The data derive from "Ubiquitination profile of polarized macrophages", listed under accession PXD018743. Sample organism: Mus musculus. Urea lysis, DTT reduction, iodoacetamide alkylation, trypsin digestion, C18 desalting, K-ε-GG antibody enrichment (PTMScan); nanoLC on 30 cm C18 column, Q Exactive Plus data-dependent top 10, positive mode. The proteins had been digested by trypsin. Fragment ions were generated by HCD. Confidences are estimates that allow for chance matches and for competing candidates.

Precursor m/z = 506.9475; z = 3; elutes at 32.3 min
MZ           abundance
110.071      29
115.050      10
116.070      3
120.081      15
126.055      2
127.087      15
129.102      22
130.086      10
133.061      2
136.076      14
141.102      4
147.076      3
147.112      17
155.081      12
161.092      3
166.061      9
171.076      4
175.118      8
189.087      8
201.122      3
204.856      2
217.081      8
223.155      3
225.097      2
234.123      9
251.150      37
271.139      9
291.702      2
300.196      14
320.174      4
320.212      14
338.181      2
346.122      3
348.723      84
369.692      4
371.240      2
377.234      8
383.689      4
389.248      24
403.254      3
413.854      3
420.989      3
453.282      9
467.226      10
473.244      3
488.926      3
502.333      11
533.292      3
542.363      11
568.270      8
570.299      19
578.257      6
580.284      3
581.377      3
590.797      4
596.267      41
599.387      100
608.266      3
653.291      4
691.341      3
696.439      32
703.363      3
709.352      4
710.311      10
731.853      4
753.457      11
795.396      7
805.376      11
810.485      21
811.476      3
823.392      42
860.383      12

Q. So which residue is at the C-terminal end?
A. K = lysine.

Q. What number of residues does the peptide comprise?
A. It has 13 residues.

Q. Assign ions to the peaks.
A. y1 +K = 147.112 | y2 +K[+114.0429] = 389.248 | y3 +L = 502.333 | y4 +P = 599.387 | y4 2+ = 300.196 | y5 +P = 696.439 | y5 2+ = 348.723 | y6 +G = 753.457 | y6 2+ = 377.234 | y7 +G = 810.485 | b2 +LH = 251.150 | b3 +S = 338.181 | b4 +E = 467.226 | b5 +E = 596.267 | b6 +L = 709.352 | b7 2+ +G = 383.689 | b8 +G = 823.392 | y1-H2O = 129.102 | y1-NH3 = 130.086 | y2-H2O = 371.240 | y4-H2O = 581.377 | b3-H2O = 320.174 | b5-H2O = 578.257 | b6-H2O = 691.341 | b8-H2O = 805.376 | a2 = 223.155 | a5 = 568.270 | a8 = 795.396 | GG internal = 115.050 | GP-CO internal = 127.087 | GP internal = 155.081 | SE-CO internal = 189.087 | SE internal = 217.081 | HS internal = 225.097 | SEE internal = 346.122 | PLK[+114.0429] internal = 453.282 | imm(H) = 110.071

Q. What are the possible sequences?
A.
1. LHSEELGGPPLK[+114.0429]K: 0.99

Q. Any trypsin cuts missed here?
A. Missed sites: 0.